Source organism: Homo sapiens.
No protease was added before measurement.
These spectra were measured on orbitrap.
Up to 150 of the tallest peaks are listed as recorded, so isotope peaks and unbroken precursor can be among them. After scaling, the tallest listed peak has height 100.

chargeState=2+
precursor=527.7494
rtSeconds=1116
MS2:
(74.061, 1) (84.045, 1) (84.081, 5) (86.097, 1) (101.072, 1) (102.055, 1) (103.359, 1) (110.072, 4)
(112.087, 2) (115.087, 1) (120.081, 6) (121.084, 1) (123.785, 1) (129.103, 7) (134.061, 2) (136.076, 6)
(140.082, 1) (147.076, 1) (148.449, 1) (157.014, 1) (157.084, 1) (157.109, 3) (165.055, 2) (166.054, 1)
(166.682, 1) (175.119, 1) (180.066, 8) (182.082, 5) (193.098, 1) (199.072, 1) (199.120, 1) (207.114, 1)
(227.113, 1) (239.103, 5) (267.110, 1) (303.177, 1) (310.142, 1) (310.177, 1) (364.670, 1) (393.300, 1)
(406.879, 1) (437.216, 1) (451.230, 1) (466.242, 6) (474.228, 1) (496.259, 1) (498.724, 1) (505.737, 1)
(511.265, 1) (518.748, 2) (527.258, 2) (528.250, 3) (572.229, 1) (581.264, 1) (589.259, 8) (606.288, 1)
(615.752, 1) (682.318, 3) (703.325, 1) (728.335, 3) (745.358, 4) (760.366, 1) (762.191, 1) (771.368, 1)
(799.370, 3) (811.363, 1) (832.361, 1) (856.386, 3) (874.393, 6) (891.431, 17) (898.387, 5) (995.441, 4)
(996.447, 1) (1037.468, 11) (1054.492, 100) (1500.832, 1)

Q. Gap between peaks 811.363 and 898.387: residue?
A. The observed gap, 87.024, agrees with the residue mass of serine (S), 87.032.

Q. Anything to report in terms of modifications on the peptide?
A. No reportable modification.

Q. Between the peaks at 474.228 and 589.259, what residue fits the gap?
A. For a gap of 115.031, the match is aspartate (D), with residue mass 115.027.

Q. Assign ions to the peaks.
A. 182.08: y(1) | 239.10: y(2) | 310.14: y(3) | 466.24: y(4) | 581.26: y(5) | 682.32: y(6) | 811.36: y(7) | 898.39: y(8) | 474.23: b(4) | 589.26: b(5) | 745.36: b(6) | 437.22: b(8)^2 | 227.11: b(2)-NH3 | 572.23: b(5)-NH3 | 728.34: b(6)-NH3 | 364.67: b(6)-NH3^2 | 799.37: b(7)-NH3 | 856.39: b(8)-NH3 | 518.75: precursor-H2O^2 | 1054.49: precursor | 74.06: immonium T | 84.05: immonium E-H2O | 102.06: immonium E | 112.09: immonium R-NH3 | 136.08: immonium Y

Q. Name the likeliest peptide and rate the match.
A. RSETDRAGY (99%)

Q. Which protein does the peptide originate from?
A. Probable ATP-dependent RNA helicase DDX17 (DDX17, Q92841), residues 605 to 613.